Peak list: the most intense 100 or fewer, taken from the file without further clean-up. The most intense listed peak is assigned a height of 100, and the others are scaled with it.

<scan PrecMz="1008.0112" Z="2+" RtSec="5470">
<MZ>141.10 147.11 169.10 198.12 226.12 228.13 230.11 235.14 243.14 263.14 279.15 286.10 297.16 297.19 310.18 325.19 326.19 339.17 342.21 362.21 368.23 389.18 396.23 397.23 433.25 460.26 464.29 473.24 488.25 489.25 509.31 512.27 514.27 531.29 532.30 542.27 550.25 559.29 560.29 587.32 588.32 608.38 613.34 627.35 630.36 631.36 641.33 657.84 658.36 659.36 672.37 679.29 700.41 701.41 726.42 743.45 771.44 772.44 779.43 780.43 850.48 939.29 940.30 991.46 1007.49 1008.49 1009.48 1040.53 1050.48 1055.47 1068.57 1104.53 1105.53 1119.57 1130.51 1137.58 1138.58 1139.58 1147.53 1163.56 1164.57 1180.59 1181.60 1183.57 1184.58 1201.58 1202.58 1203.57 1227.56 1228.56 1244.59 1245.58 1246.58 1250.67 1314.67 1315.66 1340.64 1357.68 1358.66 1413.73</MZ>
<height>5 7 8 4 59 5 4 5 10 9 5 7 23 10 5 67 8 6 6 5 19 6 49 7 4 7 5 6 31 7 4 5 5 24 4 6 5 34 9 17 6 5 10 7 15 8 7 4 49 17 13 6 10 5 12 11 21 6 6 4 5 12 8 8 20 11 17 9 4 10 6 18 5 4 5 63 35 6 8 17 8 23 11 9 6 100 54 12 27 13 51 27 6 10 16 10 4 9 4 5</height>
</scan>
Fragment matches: 147.11 y1, 1050.48 y8, 1147.53 y9, 1244.59 y10, 1357.68 y11, 169.10 b2, 297.16 b3, 396.23 b4, 559.29 b5, 658.36 b6, 771.44 b7, 1130.51 y9-NH3, 1180.59 y10-CH4SO, 1227.56 y10-NH3, 1340.64 y11-NH3, 279.15 b3-H2O, 542.27 b5-NH3, 641.33 b6-NH3, 850.48 b8-H2O, 141.10 a2, 368.23 a4, 531.29 a5, 630.36 a6, 743.45 a7, 325.19 PQV internal, 362.21 VYV internal, 488.25 PQVY internal, 550.25 PPPEE internal, 587.32 PQVYV internal, 679.29 PPPEEE internal, 326.19 PQV internal+i, 397.23 b4+i, 489.25 PQVY internal+i, 532.30 a5+i, 560.29 b5+i, 588.32 PQVYV internal+i, 631.36 a6+i, 659.36 b6+i, 772.44 b7+i, 1181.60 y10-CH4SO+i, 1228.56 y10-NH3+i, 1245.58 y10+i, 1246.58 y10+2i
Suggested sequence: APQVYVLPPPEEEM(ox)TK(carb)K [70%]

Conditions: Digestion of the proteins employed trypsin. Spectra were recorded on Q Exactive HF using HCD fragmentation.